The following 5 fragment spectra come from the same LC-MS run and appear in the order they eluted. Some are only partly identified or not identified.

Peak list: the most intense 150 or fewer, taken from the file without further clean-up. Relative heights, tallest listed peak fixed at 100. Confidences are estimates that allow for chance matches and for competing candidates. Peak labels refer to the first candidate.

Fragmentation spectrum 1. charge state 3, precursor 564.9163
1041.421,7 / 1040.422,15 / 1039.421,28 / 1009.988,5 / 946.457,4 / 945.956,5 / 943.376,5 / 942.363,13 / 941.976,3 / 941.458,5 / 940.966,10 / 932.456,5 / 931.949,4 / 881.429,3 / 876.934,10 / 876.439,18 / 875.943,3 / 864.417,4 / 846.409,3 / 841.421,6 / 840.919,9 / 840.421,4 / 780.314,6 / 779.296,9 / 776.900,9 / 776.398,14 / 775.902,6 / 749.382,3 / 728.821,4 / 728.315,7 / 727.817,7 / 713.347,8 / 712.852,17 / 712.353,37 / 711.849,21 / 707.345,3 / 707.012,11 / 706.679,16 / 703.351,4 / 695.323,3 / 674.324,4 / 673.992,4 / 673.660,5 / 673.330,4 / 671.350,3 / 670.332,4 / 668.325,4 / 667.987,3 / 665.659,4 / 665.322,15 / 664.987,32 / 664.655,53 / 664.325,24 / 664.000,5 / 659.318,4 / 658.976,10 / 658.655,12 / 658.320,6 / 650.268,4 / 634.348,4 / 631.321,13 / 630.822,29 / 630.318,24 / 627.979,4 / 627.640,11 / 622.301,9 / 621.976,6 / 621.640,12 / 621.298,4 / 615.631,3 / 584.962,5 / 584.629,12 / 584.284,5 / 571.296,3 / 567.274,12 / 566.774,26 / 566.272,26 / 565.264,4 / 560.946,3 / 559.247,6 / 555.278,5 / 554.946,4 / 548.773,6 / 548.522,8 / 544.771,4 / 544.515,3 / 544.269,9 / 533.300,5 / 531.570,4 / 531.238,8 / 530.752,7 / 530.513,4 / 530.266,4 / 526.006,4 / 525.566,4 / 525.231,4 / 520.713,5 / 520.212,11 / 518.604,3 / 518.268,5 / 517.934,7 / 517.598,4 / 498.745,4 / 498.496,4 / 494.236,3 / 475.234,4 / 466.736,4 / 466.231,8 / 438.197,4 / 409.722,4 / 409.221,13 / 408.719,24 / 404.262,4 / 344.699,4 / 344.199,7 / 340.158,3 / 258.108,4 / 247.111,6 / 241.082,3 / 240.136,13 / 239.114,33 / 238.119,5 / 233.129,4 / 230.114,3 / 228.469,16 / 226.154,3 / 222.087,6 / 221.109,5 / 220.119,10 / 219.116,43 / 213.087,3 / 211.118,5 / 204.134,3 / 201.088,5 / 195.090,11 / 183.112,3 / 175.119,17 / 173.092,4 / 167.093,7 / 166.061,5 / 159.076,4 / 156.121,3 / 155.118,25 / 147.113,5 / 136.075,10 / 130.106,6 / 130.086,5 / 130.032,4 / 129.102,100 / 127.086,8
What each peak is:
129.102: y1-18
130.086: y1-17
130.106: y1-18 iso1
136.075: immonium Y
147.113: y1
204.134: y2
211.118: a2
239.114: b2
340.158: b3
520.212: y9^2
520.713: y9^2 iso1
559.247: p-17^3
650.268: y6
727.817: y13^2
728.315: y13^2 iso1
728.821: y13^2 iso2
779.296: y7
942.363: y8
1039.421: y9
1040.422: y9 iso1
1041.421: y9 iso2
Match: THTGEKPYECPE[+14.0157]CGK
Match probability: 30%
Other candidates: THTGEKPYE[+14.0157]CPECGK (5%)
These differ only in where the modification sits.

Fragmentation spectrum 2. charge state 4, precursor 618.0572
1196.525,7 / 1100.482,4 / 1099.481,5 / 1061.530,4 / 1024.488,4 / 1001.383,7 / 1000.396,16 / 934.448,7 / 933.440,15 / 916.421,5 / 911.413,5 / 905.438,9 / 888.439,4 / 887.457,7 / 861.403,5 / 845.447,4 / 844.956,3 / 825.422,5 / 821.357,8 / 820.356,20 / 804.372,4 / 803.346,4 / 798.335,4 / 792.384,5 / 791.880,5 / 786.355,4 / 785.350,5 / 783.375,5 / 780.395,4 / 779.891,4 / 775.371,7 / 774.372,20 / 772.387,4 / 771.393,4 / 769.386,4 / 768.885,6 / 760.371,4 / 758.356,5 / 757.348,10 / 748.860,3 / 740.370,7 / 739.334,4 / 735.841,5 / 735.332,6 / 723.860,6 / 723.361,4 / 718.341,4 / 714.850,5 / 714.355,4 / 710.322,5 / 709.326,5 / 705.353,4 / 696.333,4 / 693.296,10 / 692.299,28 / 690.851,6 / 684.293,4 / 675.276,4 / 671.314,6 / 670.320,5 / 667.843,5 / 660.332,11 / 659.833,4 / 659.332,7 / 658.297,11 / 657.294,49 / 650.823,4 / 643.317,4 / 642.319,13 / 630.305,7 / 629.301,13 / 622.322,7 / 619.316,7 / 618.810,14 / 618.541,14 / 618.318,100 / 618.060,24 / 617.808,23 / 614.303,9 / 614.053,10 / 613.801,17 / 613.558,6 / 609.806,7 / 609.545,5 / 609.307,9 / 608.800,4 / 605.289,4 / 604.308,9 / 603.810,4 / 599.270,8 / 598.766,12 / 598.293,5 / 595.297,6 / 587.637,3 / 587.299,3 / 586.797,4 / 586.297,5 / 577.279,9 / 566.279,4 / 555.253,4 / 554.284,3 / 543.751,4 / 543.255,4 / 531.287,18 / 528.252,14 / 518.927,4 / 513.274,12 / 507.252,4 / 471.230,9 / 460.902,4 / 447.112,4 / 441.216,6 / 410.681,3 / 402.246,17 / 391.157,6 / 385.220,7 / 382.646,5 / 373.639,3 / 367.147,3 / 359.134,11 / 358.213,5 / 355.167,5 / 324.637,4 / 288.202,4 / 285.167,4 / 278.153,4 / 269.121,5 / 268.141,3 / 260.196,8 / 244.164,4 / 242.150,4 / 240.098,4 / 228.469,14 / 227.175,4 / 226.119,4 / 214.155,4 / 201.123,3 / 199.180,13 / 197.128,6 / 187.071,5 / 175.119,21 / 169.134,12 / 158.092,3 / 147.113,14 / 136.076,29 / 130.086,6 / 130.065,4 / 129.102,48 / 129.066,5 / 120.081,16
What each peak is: none made
Match: no confident match

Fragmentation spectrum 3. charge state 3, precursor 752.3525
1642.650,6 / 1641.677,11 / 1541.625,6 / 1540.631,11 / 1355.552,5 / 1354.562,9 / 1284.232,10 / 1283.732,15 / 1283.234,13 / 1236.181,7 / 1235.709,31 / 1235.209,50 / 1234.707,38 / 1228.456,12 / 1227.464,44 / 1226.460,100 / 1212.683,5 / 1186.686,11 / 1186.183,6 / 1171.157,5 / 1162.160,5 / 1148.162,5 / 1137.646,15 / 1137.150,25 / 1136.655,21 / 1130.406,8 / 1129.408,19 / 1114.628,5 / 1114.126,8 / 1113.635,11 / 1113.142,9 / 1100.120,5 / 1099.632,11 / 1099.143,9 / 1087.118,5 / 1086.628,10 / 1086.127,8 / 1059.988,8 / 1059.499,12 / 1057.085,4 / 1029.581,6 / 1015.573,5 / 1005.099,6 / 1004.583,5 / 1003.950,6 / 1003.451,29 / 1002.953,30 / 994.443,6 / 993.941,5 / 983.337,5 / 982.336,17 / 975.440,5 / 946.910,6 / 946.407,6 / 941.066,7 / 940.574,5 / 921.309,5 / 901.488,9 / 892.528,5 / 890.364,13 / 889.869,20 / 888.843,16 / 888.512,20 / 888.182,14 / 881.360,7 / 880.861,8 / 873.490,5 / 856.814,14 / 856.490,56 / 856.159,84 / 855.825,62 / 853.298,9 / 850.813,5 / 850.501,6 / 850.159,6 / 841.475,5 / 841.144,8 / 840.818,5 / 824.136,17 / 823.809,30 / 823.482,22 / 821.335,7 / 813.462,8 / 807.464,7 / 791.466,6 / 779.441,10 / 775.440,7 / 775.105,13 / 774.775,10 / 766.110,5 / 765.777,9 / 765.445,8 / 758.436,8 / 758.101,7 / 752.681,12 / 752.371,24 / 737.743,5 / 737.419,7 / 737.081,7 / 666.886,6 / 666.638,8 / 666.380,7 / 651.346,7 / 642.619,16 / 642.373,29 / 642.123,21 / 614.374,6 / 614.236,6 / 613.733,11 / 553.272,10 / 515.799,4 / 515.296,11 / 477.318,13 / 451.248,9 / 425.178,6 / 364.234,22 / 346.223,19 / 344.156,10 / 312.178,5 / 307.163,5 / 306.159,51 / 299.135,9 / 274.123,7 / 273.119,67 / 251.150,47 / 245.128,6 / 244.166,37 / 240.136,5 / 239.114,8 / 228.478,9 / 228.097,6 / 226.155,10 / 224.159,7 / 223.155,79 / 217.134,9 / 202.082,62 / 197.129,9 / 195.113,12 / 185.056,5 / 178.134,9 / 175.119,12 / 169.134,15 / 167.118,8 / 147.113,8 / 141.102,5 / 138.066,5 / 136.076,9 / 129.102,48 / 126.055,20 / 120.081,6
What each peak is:
120.081: immonium F
175.119: y1
223.155: a2
224.159: a2 iso1
251.150: b2
346.223: b3-18
364.234: b3
425.178: HTGE internal
451.248: b8^2
477.318: b4
515.296: b9^2
515.799: b9^2 iso1
613.733: y10^2
614.236: y10^2 iso1
614.374: b5
821.335: y14^2
853.298: y7
873.490: a8
880.861: y15-18^2
881.360: y15-18^2 iso1
889.869: y15^2
890.364: y15^2 iso1
901.488: b8
946.407: y16^2
946.910: y16^2 iso1
982.336: y8
983.337: y8 iso1
993.941: y17-18^2
994.443: y17-18^2 iso1
1002.953: y17^2
1003.451: y17^2 iso1
1003.950: y17^2 iso2
1029.581: b9
1059.499: y18^2
1129.408: y9
1130.406: y9 iso1
1226.460: y10
1227.464: y10 iso1
1354.562: y11
1540.631: y13
1541.625: y13 iso1
1641.677: y14
Match: HILIHTGEKPFECD[-18.0106]ICDM[+15.9949]R
Match probability: 40%
Other candidates: HILIHTGEKPFECDICD[-18.0106]M[+15.9949]R (40%)
These differ only in where the modification sits.

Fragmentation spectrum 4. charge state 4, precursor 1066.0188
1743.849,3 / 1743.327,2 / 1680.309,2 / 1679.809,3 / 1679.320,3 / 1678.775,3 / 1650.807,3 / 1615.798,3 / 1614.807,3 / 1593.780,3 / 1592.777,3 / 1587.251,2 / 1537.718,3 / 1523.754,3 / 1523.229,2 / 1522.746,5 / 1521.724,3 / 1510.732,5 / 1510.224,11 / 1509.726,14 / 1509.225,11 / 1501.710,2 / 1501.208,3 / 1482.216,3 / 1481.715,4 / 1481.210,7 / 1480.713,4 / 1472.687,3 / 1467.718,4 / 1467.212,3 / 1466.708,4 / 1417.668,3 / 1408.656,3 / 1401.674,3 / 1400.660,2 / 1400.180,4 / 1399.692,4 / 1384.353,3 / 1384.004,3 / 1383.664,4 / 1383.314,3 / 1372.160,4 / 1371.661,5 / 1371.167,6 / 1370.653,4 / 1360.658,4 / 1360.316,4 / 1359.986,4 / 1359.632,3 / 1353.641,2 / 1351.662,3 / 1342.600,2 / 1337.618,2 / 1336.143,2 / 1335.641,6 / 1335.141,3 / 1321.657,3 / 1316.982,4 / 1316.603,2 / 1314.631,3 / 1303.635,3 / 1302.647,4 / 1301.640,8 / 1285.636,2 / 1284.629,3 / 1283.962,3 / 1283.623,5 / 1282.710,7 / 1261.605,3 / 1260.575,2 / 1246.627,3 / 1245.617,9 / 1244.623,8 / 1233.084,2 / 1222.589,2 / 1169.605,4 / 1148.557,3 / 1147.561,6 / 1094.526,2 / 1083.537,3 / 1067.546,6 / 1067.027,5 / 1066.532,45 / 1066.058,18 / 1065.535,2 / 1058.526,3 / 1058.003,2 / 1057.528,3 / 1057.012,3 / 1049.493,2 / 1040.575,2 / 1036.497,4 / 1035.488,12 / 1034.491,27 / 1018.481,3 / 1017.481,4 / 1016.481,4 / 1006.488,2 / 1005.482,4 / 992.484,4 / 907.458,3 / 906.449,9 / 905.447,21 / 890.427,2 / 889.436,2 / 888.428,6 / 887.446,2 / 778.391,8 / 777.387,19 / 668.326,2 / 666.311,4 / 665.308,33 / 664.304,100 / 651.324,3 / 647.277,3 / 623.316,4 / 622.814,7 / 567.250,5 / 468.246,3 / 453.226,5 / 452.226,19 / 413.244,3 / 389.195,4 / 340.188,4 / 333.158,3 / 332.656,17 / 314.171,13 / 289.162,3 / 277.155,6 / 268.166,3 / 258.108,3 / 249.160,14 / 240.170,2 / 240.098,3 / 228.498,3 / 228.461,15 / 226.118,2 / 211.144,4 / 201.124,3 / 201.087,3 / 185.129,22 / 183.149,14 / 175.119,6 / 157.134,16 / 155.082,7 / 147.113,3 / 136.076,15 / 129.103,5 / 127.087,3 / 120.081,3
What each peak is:
127.087: GP-28 internal
136.076: immonium Y
155.082: GP internal
157.134: a2
175.119: y1
183.149: PI-28 internal
185.129: b2
201.087: AE internal
211.144: PI internal
240.098: EQ-18 internal
249.160: YI-28 internal
258.108: EQ internal
268.166: GPI internal
277.155: YI internal
289.162: y2
314.171: b3
332.656: y5^2
333.158: y5^2 iso1
340.188: PIE internal
389.195: y6^2
413.244: b4
452.226: y3
453.226: y3 iso1
468.246: PIEQ internal
567.250: y4
622.814: y10^2
623.316: y10^2 iso1
647.277: y5-17
651.324: y11^2
664.304: y5
665.308: y5 iso1
666.311: y5 iso2
668.326: b7-18
777.387: y6
778.391: y6 iso1
887.446: y7-18
888.428: y7-17
889.436: y7-17 iso1
890.427: b24^3
905.447: y7
906.449: y7 iso1
907.458: y7 iso2
1016.481: y8-18
1017.481: y8-18 iso1
1018.481: y8-18 iso2
1034.491: y8
1035.488: y8 iso1
1036.497: y8 iso2
1040.575: b10
1147.561: y9
1148.557: y9 iso1
1169.605: b11
1244.623: y10
1245.617: y10 iso1
1246.627: y10 iso2
1282.710: b12
1283.623: y34^3
1283.962: y34^3 iso1
1301.640: y11
1302.647: y11 iso1
1335.141: b24^2
1335.641: b24^2 iso1
1336.143: b24^2 iso2
1359.632: y36^3
1370.653: b25^2
1371.167: b25^2 iso1
1371.661: b25^2 iso2
1372.160: b25^2 iso3
1383.314: y37^3
1480.713: b27^2
1481.210: b27^2 iso1
1481.715: b27^2 iso2
1482.216: b27^2 iso3
1509.225: b28^2
1509.726: b28^2 iso1
1510.224: b28^2 iso2
1510.732: b28^2 iso3
1521.724: y13
1592.777: y14
1593.780: y14 iso1
Match: IAEVDASVVREICSKYIYDQCP[+15.9949]AVAGYGPIEQLPDYNR
Match probability: 60%
Other candidates: -

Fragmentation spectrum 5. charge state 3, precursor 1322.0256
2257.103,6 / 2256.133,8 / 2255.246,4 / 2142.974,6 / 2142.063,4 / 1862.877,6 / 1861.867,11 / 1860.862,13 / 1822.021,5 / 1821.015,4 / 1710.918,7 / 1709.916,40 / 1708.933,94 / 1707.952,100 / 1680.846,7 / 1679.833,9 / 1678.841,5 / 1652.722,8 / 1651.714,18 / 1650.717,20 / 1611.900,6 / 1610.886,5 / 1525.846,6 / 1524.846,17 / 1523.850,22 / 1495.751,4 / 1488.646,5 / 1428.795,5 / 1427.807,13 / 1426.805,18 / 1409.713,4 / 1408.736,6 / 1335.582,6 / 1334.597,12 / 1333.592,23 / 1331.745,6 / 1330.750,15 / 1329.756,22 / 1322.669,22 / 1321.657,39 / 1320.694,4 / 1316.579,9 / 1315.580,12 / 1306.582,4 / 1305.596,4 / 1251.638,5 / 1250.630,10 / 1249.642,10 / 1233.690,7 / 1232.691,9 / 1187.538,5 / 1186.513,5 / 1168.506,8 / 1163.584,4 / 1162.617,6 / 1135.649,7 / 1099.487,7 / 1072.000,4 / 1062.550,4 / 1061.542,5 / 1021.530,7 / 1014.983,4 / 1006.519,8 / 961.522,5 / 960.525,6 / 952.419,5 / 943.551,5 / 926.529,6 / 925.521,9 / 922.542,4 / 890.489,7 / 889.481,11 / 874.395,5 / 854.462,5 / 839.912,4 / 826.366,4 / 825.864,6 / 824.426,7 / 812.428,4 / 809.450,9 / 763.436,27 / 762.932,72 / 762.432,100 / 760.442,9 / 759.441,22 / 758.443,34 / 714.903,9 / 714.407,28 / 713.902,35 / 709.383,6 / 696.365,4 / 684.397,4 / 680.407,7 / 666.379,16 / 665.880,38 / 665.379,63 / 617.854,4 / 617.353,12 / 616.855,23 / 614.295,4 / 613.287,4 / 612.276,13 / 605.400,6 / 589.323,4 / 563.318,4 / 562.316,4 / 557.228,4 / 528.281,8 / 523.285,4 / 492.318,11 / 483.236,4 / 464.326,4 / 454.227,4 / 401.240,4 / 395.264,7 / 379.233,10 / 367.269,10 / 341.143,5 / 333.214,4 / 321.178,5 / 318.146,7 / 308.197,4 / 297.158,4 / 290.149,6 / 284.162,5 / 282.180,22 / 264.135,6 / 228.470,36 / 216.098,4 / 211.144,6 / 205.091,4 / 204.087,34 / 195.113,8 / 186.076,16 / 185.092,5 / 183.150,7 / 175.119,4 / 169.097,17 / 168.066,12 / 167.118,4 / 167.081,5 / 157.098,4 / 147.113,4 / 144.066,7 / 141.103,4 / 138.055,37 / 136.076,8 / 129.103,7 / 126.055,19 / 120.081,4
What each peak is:
120.081: immonium F
136.076: immonium Y
141.103: PA-28 internal
157.098: PS-28 internal
167.081: PS-18 internal
167.118: PP-28 internal
169.097: PA internal
175.119: y1
183.150: PL-28 internal
185.092: PS internal
195.113: PP internal
211.144: PL internal
282.180: LPA internal
308.197: PLP internal
318.146: PGY internal
341.143: PQD internal
379.233: PLPA internal
395.264: LPAL internal
483.236: b4
492.318: PLPAL internal
528.281: PGYPL internal
563.318: PPPLGT internal
605.400: PLPALI internal
612.276: b5
616.855: y12^2
617.353: y12^2 iso1
617.854: y12^2 iso2
665.379: y13^2
665.880: y13^2 iso1
666.379: y13^2 iso2
680.407: y6
713.902: y14^2
714.407: y14^2 iso1
714.903: y14^2 iso2
762.432: y15^2
762.932: y15^2 iso1
763.436: y15^2 iso2
825.864: b14^2
826.366: b14^2 iso1
854.462: y17^2
874.395: b15^2
925.521: y9
926.529: y9 iso1
952.419: b8
1014.983: b18^2
1099.487: b9
1135.649: y11
1168.506: b10-18
1186.513: b10
1232.691: y12
1233.690: y12 iso1
1305.596: a11
1315.580: b11-18
1316.579: b11-18 iso1
1329.756: y13
1330.750: y13 iso1
1331.745: y13 iso2
1333.592: b11
1334.597: b11 iso1
1426.805: y14
1427.807: y14 iso1
1523.850: y15
1524.846: y15 iso1
1525.846: y15 iso2
1610.886: y16
1611.900: y16 iso1
1650.717: b14
1651.714: b14 iso1
1652.722: b14 iso2
1707.952: y17
1821.015: y18
1822.021: y18 iso1
1860.862: b16
1861.867: b16 iso1
1862.877: b16 iso2
2142.063: b19
Match: LTHMEPQDFSFPGYPLPALIPSPPPPPLGTSPPLTPR picked at isotope +2
Match probability: 99%
Other candidates: -
From protein: Zinc finger protein 48 (ZNF48, Q96MX3)

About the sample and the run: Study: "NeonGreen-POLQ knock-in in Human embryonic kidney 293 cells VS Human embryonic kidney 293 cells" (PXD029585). Sample from Homo sapiens. Experimental condition: strain: HEK-293T; material: nuclear extract; extract: mNeonGreen-Trap immunoprecipitation. The digest was prepared with trypsin. Fragment spectra were generated by HCD and measured on Orbitrap Exploris 480.